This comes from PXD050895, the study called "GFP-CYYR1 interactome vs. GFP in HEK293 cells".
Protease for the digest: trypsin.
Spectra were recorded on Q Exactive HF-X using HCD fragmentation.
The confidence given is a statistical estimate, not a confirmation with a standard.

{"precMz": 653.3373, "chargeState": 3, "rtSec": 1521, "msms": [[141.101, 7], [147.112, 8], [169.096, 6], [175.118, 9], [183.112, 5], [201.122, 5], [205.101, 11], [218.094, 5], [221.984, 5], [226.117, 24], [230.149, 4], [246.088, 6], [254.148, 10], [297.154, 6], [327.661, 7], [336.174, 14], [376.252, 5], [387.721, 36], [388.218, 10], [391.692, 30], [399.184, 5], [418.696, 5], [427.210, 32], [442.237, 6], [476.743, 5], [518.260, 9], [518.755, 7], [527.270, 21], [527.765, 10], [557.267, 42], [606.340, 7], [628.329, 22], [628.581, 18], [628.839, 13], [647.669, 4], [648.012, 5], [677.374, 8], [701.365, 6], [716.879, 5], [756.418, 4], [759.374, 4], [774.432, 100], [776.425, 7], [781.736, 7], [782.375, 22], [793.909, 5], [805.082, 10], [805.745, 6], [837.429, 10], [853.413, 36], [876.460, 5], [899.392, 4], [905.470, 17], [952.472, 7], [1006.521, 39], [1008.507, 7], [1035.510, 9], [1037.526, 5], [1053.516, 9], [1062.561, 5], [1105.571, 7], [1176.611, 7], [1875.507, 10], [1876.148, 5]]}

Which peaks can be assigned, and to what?
147.112 [y1+ +K], 376.252 [y3+ +TK], 606.340 [y5+ +TE], 677.374 [y6+ +A], 774.432 [y7+ +P], 387.721 [y7++], 905.470 [y8+ +M], 1006.521 [y9+ +T], 1105.571 [y10+ +V], 1176.611 [y11+ +A], 701.365 [y13++ +PQ], 442.237 [b4+], 557.267 [b5+ +D], 327.661 [b6++ +P], 782.375 [b7+ +Q], 391.692 [b7++], 853.413 [b8+ +A], 427.210 [b8++], 952.472 [b9+ +V], 476.743 [b9++], 1053.516 [b10+ +T], 527.270 [b10++], 756.418 [y7-H2O+], 418.696 [b8-NH3++], 1035.510 [b10-H2O+], 518.260 [b10-H2O++], 518.755 [b10-NH3++], 647.669 [precursor-NH3+++], 141.101 [internal PA-CO], 169.096 [internal PA], 183.112 [internal VT-H2O], 201.122 [internal VT], 226.117 [internal PQ], 230.149 [internal TK], 297.154 [internal PQA], 399.184 [internal PATE], 628.329 [internal PATETK]

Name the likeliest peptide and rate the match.
KQNADPQAVTMPATETKK - almost certain

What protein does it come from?
Melanoma-associated antigen D2 (MAGED2, Q9UNF1), residues 108 to 125.

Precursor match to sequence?
The deviation from the calculated m/z of 653.3386 is -1.9 ppm.

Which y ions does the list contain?
y1, y3, y5, y6, y7, y8, y9, y10, y11 and y13.